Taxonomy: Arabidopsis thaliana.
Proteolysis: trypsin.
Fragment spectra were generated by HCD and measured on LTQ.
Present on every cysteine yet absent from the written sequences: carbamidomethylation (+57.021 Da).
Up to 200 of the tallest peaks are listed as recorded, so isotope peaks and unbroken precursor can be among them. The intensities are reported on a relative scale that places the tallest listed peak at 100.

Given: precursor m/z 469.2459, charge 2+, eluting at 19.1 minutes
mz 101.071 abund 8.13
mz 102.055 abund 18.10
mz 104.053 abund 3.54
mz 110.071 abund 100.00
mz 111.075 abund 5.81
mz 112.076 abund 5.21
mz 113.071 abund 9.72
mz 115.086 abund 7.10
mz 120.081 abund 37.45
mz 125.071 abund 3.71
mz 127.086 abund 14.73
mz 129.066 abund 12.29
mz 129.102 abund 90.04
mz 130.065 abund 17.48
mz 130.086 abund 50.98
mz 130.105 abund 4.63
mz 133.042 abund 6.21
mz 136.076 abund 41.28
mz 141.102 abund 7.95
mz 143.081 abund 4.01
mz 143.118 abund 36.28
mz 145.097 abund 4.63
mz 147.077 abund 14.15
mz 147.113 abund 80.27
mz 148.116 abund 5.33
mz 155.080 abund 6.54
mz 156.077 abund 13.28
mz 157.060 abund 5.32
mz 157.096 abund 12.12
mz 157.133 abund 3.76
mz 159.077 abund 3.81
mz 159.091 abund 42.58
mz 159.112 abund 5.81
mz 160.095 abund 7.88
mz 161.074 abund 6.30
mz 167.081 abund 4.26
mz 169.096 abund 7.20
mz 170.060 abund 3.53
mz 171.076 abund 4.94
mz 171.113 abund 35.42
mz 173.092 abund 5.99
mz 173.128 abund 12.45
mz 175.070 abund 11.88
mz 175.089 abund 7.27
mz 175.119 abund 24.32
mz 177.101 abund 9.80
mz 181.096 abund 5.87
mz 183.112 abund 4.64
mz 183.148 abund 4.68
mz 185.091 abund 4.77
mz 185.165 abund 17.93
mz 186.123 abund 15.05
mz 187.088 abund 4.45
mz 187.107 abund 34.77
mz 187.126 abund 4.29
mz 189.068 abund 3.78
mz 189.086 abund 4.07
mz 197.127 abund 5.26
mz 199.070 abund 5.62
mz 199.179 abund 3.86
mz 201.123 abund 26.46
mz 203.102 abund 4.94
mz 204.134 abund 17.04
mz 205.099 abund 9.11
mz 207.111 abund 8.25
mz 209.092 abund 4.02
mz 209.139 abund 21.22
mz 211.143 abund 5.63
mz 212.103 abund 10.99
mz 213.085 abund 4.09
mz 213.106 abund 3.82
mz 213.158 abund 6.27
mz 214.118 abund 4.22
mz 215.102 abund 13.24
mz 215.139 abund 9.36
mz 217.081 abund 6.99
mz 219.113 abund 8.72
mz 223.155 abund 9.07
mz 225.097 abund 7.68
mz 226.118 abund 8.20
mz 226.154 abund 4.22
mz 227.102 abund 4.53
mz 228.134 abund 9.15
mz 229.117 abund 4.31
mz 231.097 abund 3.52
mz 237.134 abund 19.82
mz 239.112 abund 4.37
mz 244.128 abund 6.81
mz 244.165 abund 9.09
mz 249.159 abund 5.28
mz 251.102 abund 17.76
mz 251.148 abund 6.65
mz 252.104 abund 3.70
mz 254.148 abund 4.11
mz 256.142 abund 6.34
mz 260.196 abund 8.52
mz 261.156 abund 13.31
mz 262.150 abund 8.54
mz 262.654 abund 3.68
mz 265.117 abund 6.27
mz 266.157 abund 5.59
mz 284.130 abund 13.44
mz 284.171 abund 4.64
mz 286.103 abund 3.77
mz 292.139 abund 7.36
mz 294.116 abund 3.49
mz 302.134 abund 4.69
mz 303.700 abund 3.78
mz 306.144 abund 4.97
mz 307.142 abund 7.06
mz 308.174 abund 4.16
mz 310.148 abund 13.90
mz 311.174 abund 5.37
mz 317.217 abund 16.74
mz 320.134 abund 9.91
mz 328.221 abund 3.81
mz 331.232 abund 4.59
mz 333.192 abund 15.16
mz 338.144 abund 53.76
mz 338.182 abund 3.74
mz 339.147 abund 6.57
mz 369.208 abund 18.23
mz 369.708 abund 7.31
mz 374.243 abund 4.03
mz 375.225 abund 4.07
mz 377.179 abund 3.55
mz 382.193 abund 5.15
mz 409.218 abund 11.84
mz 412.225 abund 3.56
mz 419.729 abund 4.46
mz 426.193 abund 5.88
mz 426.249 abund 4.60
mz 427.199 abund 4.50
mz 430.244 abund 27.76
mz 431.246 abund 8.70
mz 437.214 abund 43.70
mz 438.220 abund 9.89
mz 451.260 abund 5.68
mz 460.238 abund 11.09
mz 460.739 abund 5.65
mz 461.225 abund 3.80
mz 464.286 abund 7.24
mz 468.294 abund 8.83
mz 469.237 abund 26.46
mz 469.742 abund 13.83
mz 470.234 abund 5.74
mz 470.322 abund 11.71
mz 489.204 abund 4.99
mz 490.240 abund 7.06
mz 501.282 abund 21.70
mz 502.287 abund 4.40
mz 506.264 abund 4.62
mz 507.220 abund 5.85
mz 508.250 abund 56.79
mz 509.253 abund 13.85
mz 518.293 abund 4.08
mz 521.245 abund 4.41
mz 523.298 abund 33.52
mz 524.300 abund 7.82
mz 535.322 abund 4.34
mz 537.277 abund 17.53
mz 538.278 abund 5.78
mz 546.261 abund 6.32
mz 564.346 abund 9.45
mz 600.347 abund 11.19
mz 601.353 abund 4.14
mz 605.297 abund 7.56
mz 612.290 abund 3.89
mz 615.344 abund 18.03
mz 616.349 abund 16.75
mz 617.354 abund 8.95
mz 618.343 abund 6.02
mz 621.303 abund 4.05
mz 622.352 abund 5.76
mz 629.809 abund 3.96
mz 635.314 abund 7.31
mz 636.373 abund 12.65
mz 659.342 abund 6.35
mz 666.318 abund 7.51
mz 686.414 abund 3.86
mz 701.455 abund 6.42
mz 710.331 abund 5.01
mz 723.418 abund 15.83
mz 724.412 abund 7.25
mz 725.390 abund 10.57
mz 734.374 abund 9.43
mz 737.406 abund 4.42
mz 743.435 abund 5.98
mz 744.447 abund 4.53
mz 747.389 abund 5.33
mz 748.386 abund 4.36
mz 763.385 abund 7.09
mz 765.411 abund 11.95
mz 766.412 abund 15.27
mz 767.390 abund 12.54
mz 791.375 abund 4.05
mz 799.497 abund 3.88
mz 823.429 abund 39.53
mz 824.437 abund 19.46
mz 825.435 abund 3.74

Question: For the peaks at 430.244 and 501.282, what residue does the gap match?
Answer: They sit 71.038 apart, and that matches alanine (A) (residue mass 71.037).

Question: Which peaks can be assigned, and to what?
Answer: 147.113 y1 +K, 333.192 y2 +W, 430.244 y3 +P, 501.282 y4 +A, 251.148 y4^2, 600.347 y5 +V, 737.406 y6 +H, 369.208 y6^2, 419.729 y7^2 +T, 338.144 b3 +(ac)-GTH, 437.214 b4 +V, 219.113 b4^2, 508.250 b5 +A, 605.297 b6 +P, 791.375 b7 +W, 129.102 y1-18, 130.086 y1-17, 320.134 b3-18, 490.240 b5-18, 173.092 a2, 310.148 a3, 409.218 a4, 763.385 a7, 460.238 prec-18^2, 308.174 int HVA, 338.182 int THV, 110.071 imm H, 159.091 imm W, 111.075 imm H isotope, 130.105 y1-18 isotope, 148.116 y1 isotope, 160.095 imm W isotope, 339.147 b3 isotope, 369.708 y6^2 isotope, 431.246 y3 isotope, 438.220 b4 isotope, 460.739 prec-18^2 isotope, 502.287 y4 isotope, 509.253 b5 isotope, 601.353 y5 isotope

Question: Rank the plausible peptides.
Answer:
* (ac)-GTHVAPWK (prob. 99%)

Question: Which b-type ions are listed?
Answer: b3, b4, b5, b6 and b7.

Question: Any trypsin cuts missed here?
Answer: There are none.

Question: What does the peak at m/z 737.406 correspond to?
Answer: m/z: 737.406 | Ion: y6 | Description: the last 6 residues (HVAPWK), charge 1+